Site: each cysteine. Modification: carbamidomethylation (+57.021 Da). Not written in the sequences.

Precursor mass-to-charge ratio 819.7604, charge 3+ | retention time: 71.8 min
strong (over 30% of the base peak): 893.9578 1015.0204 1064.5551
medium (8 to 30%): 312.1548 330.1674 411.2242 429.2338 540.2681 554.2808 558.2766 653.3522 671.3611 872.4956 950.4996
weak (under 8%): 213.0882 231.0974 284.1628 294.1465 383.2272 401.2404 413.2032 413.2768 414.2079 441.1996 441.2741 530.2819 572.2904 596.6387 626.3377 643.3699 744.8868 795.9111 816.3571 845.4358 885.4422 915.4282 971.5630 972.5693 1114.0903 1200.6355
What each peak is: 893.9578 is y16++, 1015.0204 is y18++, 1064.5551 is y19++, 312.1548 is b3-H2O, 671.3611 is b6, 411.2242 is b4-H2O, 653.3522 is b6-H2O, 872.4956 is y8, 330.1674 is b3, 429.2338 is b4, 554.2808 is b5-H2O, 1114.0903 is y20++, 1200.6355 is y11, 572.2904 is b5, 885.4422 is y16-NH3++, 401.2404 is a4, 213.0882 is b2-H2O, 643.3699 is a6, 845.4358 is y15++, 972.5693 is y9 M+1, 971.5630 is y9, 441.2741 is VVE[Methyl]V internal, 231.0974 is b2
Peptide call: ETVVE[Methyl]VPTTTWNDVGGLENVKR
Estimated probability: 30%
Measured neutral mass: 2456.259 Da

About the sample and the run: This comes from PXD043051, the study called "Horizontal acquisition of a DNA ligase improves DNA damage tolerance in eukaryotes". The sample derives from Adineta vaga. Experimental condition: material: whole animal soluble protein extract. Proteins were proteolysed with trypsin. Spectra from timsTOF Pro.